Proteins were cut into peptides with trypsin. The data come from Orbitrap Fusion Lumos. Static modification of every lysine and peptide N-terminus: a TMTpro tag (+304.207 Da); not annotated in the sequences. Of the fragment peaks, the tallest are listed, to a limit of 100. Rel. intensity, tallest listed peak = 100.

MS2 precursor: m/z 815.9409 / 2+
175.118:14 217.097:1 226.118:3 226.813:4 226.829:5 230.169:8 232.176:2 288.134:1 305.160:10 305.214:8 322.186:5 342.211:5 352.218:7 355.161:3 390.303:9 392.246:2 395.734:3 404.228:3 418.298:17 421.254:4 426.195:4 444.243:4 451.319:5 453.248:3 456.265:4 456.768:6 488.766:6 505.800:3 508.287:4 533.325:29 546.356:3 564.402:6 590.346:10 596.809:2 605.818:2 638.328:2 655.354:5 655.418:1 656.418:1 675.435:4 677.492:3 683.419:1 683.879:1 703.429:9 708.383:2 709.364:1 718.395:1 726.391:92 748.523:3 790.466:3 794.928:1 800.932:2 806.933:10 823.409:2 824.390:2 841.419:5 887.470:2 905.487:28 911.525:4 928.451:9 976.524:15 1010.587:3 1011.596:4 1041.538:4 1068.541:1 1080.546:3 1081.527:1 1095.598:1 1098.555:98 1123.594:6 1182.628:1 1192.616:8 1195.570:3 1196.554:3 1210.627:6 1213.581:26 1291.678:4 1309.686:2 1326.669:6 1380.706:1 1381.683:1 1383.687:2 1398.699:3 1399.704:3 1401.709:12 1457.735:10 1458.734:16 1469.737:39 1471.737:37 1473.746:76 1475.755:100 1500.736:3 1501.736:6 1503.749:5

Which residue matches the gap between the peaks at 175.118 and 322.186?
Observed difference: 147.068. Matching residue: phenylalanine (F). Residue mass: 147.068.

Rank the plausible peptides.
LDGLSDAFSVFR
Chance of being right: 0.99

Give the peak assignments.
175.118 -> y1, 305.160 -> y2-NH3, 305.214 -> intact tag, 322.186 -> y2, 390.303 -> a1, 404.228 -> y3-NH3, 418.298 -> b1, 421.254 -> y3, 508.287 -> y4, 533.325 -> b2, 590.346 -> b3, 638.328 -> y5-NH3, 655.354 -> y5, 675.435 -> a4, 703.429 -> b4, 708.383 -> y6-H2O, 709.364 -> y6-NH3, 726.391 -> y6, 790.466 -> b5, 806.933 -> parent-H2O^2, 823.409 -> y7-H2O, 824.390 -> y7-NH3, 841.419 -> y7, 887.470 -> b6-H2O, 905.487 -> b6, 928.451 -> y8, 976.524 -> b7, 1041.538 -> y9, 1080.546 -> y10-H2O, 1081.527 -> y10-NH3, 1095.598 -> a8, 1098.555 -> y10, 1123.594 -> b8, 1182.628 -> a9, 1192.616 -> b9-H2O, 1195.570 -> y11-H2O, 1196.554 -> y11-NH3, 1210.627 -> b9, 1213.581 -> y11, 1291.678 -> b10-H2O, 1309.686 -> b10
Looks chimeric with: AIGHVEVPQEAFLAILK [z=3] - 451.319 -> y1, 546.356 -> b3, 564.402 -> y2, 683.419 -> b4, 748.523 -> y4, 911.525 -> b6, 1010.587 -> b7